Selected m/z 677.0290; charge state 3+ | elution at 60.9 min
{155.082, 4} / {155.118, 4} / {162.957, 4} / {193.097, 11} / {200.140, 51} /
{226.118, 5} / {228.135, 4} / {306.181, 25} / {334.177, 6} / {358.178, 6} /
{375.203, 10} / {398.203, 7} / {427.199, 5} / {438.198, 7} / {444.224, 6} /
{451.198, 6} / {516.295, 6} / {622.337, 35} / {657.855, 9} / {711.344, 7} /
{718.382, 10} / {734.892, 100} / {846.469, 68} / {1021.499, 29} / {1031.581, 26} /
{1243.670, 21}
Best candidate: NLFSVPGAPDK[+57.0215]PTVSSVTR (0.40)
Measured neutral mass: 2028.065 Da
Peak annotations: 155.082 is internal-PG, 200.140 is a2, 226.118 is internal-PGA, 228.135 is b2, 334.177 is internal-FSV, 358.178 is b3-NH3, 375.203 is b3, 398.203 is internal-PDK[+57.0215], 438.198 is internal-PGAPD, 444.224 is b4-H2O, 516.295 is y9++, 622.337 is y11++, 657.855 is y12++, 734.892 is y14++, 846.469 is y8, 1031.581 is y9, 1243.670 is y11

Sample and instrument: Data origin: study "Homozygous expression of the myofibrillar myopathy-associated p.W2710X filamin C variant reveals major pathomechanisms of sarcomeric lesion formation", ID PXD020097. The origin of the sample is Mus musculus. Digested with trypsin. These spectra were measured on Q Exactive.